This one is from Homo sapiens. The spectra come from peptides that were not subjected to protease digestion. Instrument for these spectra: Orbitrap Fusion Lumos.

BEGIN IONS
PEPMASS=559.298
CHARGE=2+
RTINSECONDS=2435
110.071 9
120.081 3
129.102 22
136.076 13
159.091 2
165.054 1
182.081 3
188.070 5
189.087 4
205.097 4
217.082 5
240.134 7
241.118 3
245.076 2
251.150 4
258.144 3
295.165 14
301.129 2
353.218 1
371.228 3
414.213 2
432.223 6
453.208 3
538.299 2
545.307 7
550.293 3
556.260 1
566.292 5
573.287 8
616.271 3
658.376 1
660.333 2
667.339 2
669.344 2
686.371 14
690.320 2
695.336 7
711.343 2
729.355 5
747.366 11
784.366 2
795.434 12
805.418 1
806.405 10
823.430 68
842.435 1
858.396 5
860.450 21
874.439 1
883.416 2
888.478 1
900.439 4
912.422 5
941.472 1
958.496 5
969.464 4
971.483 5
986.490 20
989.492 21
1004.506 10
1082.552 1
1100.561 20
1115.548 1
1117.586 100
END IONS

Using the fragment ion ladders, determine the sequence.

Precursor m/z 559.298, charge 2+, neutral mass 1116.581 Da.

From the C-terminus, the y series, with water plus one proton (19.018) as its origin:
y2 295.165: +276.147 = a gap that could be L/I + Y
y3 432.223: +137.058 = H
y4 545.307: +113.084 = L/I
y5 660.333: +115.026 = D
y6 747.366: +87.033 = S
y7 860.450: +113.084 = L/I
y8 989.492: +129.042 = E
The last y ion falls 128.10 short of MH+, which corresponds to K

b ladder from the N-terminus, baseline proton = 1.007:
b2 258.144: +257.137 = a gap that could be E + K, or R + T
b3 371.228: +113.084 = L/I
b5 573.287: +202.059 = a gap that could be A + M, or C + V, or D + S
b6 686.371: +113.084 = L/I
b7 823.430: +137.059 = H
b8 986.490: +163.060 = Y
From the final b ion to the full peptide (MH+, water subtracted): 113.09 = L/I

The peptide assignment is KEISDLHYL, for which the calculated mass is 1116.582 Da. Note that the steps do not separate L from I.

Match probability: 0.99
Peak assignments:
m/z 1117.59: p
m/z 823.43: b7
m/z 860.45: y7
m/z 989.49: y8
m/z 986.49: b8
m/z 686.37: b6
m/z 295.17: y2
m/z 136.08: Y immonium
m/z 795.43: a7
m/z 747.37: y6
m/z 806.41: b7-NH3
m/z 110.07: H immonium
m/z 573.29: b5
m/z 240.13: b2-H2O
m/z 545.31: y4
m/z 432.22: y3
m/z 958.50: a8
m/z 971.48: y8-H2O
m/z 729.36: y6-H2O
m/z 251.15: int LH
m/z 969.46: b8-NH3
m/z 371.23: b3
m/z 258.14: b2
m/z 550.29: p-H2O 2+
m/z 453.21: int SDLH
m/z 241.12: b2-NH3
m/z 669.34: b6-NH3
m/z 414.21: y3-H2O
m/z 660.33: y5
m/z 301.13: int HY
m/z 556.26: b5-NH3
m/z 805.42: b7-H2O
m/z 658.38: a6
m/z 353.22: b3-H2O
m/z 842.44: y7-H2O